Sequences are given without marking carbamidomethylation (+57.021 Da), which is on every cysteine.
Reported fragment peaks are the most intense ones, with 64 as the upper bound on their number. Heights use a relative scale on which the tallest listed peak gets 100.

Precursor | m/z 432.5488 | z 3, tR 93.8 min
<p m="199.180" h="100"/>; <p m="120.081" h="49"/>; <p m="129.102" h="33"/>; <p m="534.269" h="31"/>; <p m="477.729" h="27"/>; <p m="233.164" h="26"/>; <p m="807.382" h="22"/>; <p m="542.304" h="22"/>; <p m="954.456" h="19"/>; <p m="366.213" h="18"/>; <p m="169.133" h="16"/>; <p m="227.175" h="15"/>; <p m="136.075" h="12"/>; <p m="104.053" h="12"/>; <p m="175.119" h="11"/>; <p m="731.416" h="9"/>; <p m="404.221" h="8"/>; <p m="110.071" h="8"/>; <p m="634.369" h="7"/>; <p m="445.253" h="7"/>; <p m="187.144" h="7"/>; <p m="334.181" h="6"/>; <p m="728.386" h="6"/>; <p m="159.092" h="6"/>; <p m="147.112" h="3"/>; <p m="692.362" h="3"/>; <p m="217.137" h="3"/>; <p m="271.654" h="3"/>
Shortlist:
1. LMAHDWPGNVR | probable
Molecular formula: C57H86N18O15S
Mass error: +0.4 ppm
Intensity explained: 16%
Bonds covered: 4 of 10
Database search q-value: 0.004
Order not shown by the fragments: L1-D5, G8-V10
Peak identities: 104.053: Imm-M, 110.071: Imm-H, 159.092: Imm-W, 175.119: y1, 217.137: a2, 271.654: y5 2+, 445.253: y4, 542.304: y5, 728.386: y6

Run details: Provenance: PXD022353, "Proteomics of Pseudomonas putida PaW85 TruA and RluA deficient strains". The sample comes from Pseudomonas putida KT2440. Sample conditions: strain: PaW85 (KT2440 isogenic); material: whole cells; genotype: wild type; medium: M9 glucose + casamino acids; time: mid-log phase. enzyme=trypsin. The experiment used LTQ Orbitrap XL as its mass spectrometer.